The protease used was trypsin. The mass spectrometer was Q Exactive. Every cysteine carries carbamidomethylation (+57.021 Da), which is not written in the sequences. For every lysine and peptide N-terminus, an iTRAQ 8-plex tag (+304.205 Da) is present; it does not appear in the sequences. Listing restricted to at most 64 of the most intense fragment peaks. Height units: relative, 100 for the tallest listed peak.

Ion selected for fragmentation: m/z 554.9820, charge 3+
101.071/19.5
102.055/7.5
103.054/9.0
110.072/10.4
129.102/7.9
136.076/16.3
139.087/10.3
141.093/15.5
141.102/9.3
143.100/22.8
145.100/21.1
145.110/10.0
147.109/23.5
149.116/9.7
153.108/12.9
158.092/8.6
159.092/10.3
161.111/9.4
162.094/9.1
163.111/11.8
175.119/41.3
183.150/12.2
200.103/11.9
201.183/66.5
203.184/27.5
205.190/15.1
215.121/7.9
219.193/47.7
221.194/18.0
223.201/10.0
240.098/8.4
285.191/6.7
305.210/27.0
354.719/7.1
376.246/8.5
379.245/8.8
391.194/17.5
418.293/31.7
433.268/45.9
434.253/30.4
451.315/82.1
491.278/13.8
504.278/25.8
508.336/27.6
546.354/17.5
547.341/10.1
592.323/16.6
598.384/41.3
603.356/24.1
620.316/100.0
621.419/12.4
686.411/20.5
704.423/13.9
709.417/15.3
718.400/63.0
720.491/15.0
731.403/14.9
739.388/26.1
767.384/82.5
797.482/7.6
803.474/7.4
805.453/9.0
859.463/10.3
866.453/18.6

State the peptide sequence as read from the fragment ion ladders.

In neutral form, the 3+ precursor at m/z 554.9820 has a mass of 1661.924 Da.

y series, C-terminal residue first, counted from water plus a proton (19.018):
y1 451.315: +432.297 = K(+304.21)
y2 598.384: +147.069 = F
y4 797.482: +199.098 = possibly A + Q (order not shown)
From the last y ion to the intact peptide (MH+): 865.45 = a gap, left open

We read the b series from the N-terminus, starting from a proton (1.007):
b1 434.253: +433.246 = E with the terminal +304.21
b2 491.278: +57.025 = G
b3 620.316: +129.038 = E
b4 767.384: +147.068 = F
b5 866.453: +99.069 = V

So far the sequence reads EGEFV[199.098 Da]FK, with masses in place of the unread parts.

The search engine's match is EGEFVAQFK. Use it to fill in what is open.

199.098: AQ, 199.096 by calculation
Peptide mass: 1661.924 Da (calculated).

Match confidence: 99%
Peak assignments:
m/z 620.316: b3
m/z 767.384: b4
m/z 451.315: y1
m/z 598.384: y2
m/z 434.253: b1
m/z 305.210: whole tag
m/z 739.388: a4
m/z 101.071: immonium Q
m/z 866.453: b5
m/z 592.323: a3
m/z 709.417: y3-17
m/z 491.278: b2
m/z 797.482: y4
m/z 102.055: immonium E